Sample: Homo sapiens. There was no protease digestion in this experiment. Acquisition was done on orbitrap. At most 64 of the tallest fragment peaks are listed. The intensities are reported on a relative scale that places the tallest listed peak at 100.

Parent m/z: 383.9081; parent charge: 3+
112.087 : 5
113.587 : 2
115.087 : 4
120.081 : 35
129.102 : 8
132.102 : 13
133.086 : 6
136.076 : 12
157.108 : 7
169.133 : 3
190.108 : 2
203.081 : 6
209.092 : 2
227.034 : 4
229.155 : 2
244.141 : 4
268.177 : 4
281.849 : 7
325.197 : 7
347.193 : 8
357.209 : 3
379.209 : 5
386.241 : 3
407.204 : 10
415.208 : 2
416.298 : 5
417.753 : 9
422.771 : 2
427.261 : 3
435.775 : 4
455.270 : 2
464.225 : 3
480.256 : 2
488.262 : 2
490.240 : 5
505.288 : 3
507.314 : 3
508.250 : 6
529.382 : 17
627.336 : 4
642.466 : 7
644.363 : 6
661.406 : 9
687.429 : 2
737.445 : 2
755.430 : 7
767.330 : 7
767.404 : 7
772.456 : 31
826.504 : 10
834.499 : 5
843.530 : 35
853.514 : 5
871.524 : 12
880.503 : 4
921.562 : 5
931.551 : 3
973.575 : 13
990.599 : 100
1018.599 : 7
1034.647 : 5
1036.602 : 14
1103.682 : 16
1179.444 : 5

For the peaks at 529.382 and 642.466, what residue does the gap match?
The gap equals 113.084 and corresponds to leucine or isoleucine (L/I), which has a residue mass of 113.084.

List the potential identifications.
RSYTLIRKL, probability 0.99

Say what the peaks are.
112.087: R-NH3 immonium | 132.102: y1+ | 136.076: Y immonium | 244.141: b2+ | 379.209: a3+ | 407.204: b3+ | 416.298: y3+ | 480.256: a4+ | 490.240: b4-H2O+ | 508.250: b4+ | 529.382: y4+ | 642.466: y5+

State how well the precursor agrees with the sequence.
theoretical_mz=383.9083; error=-0.4 ppm.

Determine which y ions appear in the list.
y1, y3, y4 and y5.